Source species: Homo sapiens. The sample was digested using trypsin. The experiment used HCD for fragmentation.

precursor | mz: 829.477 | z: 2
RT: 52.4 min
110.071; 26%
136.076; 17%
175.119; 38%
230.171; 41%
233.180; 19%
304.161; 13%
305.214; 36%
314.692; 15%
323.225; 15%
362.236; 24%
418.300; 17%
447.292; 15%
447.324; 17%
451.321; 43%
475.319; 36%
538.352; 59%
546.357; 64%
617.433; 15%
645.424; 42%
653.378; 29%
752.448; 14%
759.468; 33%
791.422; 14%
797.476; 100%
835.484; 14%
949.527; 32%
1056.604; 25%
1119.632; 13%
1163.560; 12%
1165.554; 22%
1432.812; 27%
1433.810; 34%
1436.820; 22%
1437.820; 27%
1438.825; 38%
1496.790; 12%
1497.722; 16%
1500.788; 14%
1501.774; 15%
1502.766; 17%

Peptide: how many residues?
10 residues.

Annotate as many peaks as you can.
305.214 is intact tag | 362.236 is b1+ | 447.324 is a2+ | 451.321 is y1+ | 475.319 is b2+ | 538.352 is y2+ | 546.357 is b3+ | 617.433 is a4+ | 645.424 is b4+ | 653.378 is y3+ | 752.448 is y4+ | 759.468 is b5+ | 797.476 is prec-CH4SO++ | 835.484 is y5-CH4SO+ | 949.527 is y6-CH4SO+ | 1056.604 is b8-CH4SO+ | 1119.632 is y8-CH4SO+

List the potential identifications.
[TMTpro]-GLAVNM[Oxidation]VDSK[TMTpro]
Posterior probability: 0.99
Competing matches: nothing close

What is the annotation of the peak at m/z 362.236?
m/z 362.236 = b1+; the first residue (G), charge 1+.

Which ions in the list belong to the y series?
y1, y2, y3 and y4.

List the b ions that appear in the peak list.
b1, b2, b3, b4 and b5.